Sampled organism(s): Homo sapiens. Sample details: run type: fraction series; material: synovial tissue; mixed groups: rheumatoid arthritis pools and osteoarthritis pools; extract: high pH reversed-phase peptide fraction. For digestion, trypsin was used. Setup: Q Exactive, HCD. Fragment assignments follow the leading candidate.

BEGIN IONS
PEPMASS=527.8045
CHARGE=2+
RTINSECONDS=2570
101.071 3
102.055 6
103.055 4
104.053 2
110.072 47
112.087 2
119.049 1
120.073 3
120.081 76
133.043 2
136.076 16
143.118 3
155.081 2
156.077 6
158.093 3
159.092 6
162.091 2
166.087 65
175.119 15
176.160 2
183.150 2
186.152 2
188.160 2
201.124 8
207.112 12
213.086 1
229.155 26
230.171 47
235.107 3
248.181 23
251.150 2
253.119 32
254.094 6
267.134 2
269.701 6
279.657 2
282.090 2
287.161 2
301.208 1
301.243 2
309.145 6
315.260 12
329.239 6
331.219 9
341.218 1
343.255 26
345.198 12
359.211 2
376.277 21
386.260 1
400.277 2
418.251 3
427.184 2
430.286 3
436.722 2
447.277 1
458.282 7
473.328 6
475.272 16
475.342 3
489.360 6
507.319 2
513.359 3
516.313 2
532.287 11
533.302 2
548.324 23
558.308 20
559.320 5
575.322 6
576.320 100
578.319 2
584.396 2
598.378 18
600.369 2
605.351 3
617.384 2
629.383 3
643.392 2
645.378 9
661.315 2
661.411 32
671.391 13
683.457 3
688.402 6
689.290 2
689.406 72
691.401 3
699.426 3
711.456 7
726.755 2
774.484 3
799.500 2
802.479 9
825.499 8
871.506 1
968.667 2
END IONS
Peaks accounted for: 120.081 -> Imm-F; 166.087 -> y1; 201.124 -> int IS; 230.171 -> intact tag; 235.107 -> y2-H2O; 253.119 -> y2; 331.219 -> b1; 418.251 -> b2; 447.277 -> a3; 475.272 -> b3; 548.324 -> a4; 558.308 -> b4-H2O; 576.320 -> b4; 661.411 -> a5; 671.391 -> b5-H2O; 689.406 -> b5; 871.506 -> b7-H2O
Proposed peptide: [TMT6plex]-TSGTLISF
Estimated confidence: 99%
Modified residues: a TMT 6/10/11-plex tag on the N-terminus | Elemental formula: C45[13C]4H80N9[15N]O15 | Error: +3.3 ppm | Share of listed intensity explained: 53% | Protein match: NAD(P) transhydrogenase, mitochondrial (NNT, Q13423) | Protein's organism: Homo sapiens | Specificity: one end was not made by the enzyme | Order not shown by the fragments: none